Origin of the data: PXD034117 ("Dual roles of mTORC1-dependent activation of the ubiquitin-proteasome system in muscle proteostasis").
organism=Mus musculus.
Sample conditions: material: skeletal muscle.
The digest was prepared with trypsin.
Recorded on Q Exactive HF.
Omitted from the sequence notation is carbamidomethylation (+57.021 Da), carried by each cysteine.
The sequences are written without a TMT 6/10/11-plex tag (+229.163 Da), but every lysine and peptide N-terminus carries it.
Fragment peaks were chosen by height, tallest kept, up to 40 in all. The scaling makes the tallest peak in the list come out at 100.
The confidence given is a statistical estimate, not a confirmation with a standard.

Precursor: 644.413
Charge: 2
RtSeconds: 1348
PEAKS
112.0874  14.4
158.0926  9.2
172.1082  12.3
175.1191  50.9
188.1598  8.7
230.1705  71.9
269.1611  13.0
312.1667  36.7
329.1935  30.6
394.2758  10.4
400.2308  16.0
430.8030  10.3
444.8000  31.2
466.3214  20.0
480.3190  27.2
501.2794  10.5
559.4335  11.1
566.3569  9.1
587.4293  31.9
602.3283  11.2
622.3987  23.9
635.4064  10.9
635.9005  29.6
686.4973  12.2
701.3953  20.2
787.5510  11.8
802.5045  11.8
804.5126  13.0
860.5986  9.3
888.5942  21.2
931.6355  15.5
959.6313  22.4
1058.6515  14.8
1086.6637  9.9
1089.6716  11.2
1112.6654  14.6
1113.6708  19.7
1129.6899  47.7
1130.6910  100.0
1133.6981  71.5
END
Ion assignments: 175.1191 = y1 | 329.1935 = y3 | 400.2308 = y4 | 501.2794 = y5 | 602.3283 = y6 | 701.3953 = y7 | 587.4293 = b1 | 686.4973 = b2 | 787.5510 = b3 | 888.5942 = b4 | 444.8000 = b4++ | 959.6313 = b5 | 480.3190 = b5++ | 158.0926 = y1-NH3 | 312.1667 = y3-NH3 | 559.4335 = a1 | 860.5986 = a4 | 931.6355 = a5 | 635.4064 = precursor-H2O++ | 635.9005 = precursor-NH3++ | 112.0874 = imm. R-NH3 | 230.1705 = whole tag
Peptide call: KVTTAPGR - very strong, 99%
Mods: only the fixed ones
Chemical formula: C51[13C]8H104N14[15N]2O15
Cleavages seen: 6 of 7
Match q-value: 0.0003
Measured neutral mass: 1286.811 Da
Residues the ladder does not order: P6-G7